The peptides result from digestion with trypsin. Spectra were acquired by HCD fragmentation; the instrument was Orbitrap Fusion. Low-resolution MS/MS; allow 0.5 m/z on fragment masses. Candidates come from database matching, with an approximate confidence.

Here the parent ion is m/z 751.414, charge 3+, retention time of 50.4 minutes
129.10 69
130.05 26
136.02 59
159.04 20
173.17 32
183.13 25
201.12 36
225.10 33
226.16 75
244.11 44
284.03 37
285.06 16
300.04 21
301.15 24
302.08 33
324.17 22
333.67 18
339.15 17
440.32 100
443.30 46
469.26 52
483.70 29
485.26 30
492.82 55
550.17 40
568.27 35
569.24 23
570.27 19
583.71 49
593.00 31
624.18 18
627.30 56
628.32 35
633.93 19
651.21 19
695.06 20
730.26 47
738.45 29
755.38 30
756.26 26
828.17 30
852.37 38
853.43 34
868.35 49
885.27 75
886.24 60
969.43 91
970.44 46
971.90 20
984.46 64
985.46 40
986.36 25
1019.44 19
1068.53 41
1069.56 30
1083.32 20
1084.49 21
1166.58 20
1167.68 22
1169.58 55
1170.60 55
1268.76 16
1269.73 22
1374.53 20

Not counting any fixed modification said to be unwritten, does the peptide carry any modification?
No.

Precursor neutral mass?
(m/z − 1.00728) × 3 = 2251.220 Da.

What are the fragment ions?
129.10 (y1-H2O+) | 136.02 (imm(Y)) | 225.10 (b2+) | 244.11 (y2+) | 443.30 (b8++) | 469.26 (y4+) | 485.26 (y9++) | 492.82 (b9++) | 550.17 (b5-H2O+) | 568.27 (b5+) | 570.27 (y5+) | 583.71 (b11-H2O++) | 593.00 (b11++) | 627.30 (y6+) | 755.38 (y7+) | 828.17 (b7+) | 868.35 (y8+) | 885.27 (b8+) | 969.43 (y9+) | 970.44 (y9+ M+1) | 984.46 (b9+) | 985.46 (b9+ M+1) | 1068.53 (y10+) | 1069.56 (y10+ M+1) | 1083.32 (b10+) | 1166.58 (b11-H2O+) | 1169.58 (y11+) | 1268.76 (y12+)

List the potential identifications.
HSIETPYGVVTVTIQGTPKPK, probability 0.99

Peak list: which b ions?
b2, b5, b7, b8, b9, b10 and b11.

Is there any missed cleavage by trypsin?
None present.